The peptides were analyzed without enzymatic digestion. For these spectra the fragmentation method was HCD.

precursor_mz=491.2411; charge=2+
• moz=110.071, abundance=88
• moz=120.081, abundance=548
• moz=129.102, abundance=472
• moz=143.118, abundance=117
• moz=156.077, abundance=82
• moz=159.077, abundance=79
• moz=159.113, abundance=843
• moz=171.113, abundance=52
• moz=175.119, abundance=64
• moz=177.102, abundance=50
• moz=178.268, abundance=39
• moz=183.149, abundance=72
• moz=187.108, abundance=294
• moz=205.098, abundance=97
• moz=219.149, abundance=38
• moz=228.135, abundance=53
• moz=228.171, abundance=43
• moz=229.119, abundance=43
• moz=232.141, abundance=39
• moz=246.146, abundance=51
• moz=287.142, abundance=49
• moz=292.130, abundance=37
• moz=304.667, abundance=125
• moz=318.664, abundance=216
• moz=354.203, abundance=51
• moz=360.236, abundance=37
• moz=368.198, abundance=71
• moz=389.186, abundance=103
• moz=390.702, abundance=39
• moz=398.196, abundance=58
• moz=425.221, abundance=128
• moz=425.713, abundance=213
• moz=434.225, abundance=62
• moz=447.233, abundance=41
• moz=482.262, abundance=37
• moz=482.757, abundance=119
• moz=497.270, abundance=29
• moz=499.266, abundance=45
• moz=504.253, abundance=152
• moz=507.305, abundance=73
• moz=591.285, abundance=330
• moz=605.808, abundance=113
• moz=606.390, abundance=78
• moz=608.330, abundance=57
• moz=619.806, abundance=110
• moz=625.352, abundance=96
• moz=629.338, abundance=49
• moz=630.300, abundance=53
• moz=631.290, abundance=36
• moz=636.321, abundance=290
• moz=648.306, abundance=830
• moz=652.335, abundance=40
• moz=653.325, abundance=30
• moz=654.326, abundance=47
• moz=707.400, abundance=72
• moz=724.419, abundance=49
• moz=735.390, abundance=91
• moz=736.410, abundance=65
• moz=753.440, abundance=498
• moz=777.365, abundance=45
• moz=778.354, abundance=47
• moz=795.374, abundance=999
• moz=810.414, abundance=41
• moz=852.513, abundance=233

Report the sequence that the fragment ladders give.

The 2+ precursor ion, m/z 491.2411, has neutral mass 980.468 Da.

Reading from the C-terminal end, the y series starts at water plus a proton (19.018):
y1 175.119: +156.101 = R
y2 232.141: +57.022 = G
y4 447.233: +215.092 = possibly N + T, or Q + S (order not shown)
y5 504.253: +57.020 = G
y6 591.285: +87.032 = S
y7 648.306: +57.021 = G
y8 795.374: +147.068 = F
Going from the last y ion to the whole peptide (MH+): 186.10 = possibly S + V (order not shown)

Putting the steps together: <186.10>FGSG<215.092>GR. This is not a full sequence.

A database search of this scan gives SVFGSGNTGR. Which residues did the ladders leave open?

186.10: SV, 186.100 by calculation
215.092: NT, 215.091 by calculation
Total: 980.468 Da calculated, 980.468 Da from the precursor.

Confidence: confident
Annotated peaks:
immonium F: 120.08
int. TG: 159.08
a(2): 159.11
y(1): 175.12
int. FG-28: 177.10
b(2): 187.11
int. FG: 205.10
y(2): 232.14
y(6)-18^2+: 287.14
int. FGS: 292.13
y(8)-18^2+: 389.19
y(8)^2+: 398.20
y(4): 447.23
y(5): 504.25
y(6): 591.29
y(7)-18: 630.30
b(7)-18: 631.29
y(7): 648.31
y(8)-18: 777.37
y(8)-17: 778.35
y(8): 795.37